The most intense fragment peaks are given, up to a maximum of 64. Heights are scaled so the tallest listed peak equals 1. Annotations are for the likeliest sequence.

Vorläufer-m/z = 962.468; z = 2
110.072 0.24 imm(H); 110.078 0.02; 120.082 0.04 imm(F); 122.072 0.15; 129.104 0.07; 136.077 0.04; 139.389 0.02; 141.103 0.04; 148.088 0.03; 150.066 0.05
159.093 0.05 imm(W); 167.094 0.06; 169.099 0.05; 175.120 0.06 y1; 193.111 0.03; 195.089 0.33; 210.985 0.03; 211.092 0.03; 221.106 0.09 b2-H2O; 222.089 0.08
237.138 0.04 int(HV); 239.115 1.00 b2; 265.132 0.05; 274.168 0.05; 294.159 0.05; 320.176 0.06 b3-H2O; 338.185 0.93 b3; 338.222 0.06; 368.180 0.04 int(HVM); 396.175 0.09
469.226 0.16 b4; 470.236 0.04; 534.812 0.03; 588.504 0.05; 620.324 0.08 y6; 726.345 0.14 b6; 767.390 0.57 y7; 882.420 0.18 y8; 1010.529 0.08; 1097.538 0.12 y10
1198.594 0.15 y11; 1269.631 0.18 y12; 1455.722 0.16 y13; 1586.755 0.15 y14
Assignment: THVMWATSKDFGMSGLR [99%]
Molecular formula: C84H130N24O24S2
Explained intensity: 74%
Backbone bonds with an ion: 10 of 16
Protein match: 1-aminocyclopropane-1-carboxylate synthase-like protein 1 (ACCS, Q96QU6)
Location: 315-331
Measured neutral mass: 1922.921 Da

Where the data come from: Source organism: Homo sapiens. Proteolytic enzyme: trypsin. How were the ions fragmented? By HCD.